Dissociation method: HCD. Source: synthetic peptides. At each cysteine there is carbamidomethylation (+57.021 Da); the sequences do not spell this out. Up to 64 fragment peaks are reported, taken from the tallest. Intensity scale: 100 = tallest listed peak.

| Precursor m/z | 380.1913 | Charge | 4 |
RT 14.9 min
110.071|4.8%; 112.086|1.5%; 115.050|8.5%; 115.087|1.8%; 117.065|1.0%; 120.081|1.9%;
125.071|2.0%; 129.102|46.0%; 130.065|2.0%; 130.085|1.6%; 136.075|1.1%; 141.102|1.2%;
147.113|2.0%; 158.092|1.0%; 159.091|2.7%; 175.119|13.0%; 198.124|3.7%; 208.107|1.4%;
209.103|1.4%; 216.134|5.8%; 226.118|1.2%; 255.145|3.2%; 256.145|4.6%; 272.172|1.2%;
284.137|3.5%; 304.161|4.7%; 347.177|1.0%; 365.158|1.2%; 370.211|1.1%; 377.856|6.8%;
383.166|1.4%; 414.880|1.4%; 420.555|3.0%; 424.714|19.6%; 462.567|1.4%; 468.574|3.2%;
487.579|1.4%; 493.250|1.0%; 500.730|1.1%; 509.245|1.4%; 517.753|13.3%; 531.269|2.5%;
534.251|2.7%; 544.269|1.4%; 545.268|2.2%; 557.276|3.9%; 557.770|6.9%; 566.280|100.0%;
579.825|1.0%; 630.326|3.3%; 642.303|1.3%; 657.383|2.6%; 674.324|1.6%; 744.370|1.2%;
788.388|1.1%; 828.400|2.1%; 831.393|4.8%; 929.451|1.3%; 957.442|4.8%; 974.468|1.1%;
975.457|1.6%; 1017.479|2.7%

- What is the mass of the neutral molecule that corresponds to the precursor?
  1516.736 Da, where the mass equals 4 times (m/z − 1.00728).

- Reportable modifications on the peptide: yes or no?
  None to report.

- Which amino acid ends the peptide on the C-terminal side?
  Arginine, written R.

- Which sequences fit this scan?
  GGGSKPWSARTEER
Reliability: firm
Also possible: none

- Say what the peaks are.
  112.086 imm(R-17) | 115.050 b2 | 158.092 y1-17 | 159.091 imm(W) | 175.119 y1 | 198.124 int(SK-18) | 216.134 int(SK) | 256.145 int(PW-28) | 284.137 int(PW) | 304.161 y2 | 370.211 int(GSKP) | 377.856 y9(3+) | 420.555 y10(3+) | 424.714 y7(2+) | 468.574 y12(3+) | 487.579 y13(3+) | 509.245 y8-17(2+) | 517.753 y8(2+) | 534.251 y4 | 557.276 y9-18(2+) | 557.770 y9-17(2+) | 566.280 y9(2+) | 630.326 y10(2+) | 744.370 y6-17 | 828.400 b9 | 831.393 y7-17 | 1017.479 y8-17

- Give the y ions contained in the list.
  y1, y2, y4, y7, y8, y9, y10, y12 and y13.

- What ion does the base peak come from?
  The identity of the m/z 566.280 peak is y9(2+): the last 9 residues (PWSARTEER), charge 2+.

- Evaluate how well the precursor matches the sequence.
  Expected m/z 380.1918; deviation -1.4 ppm.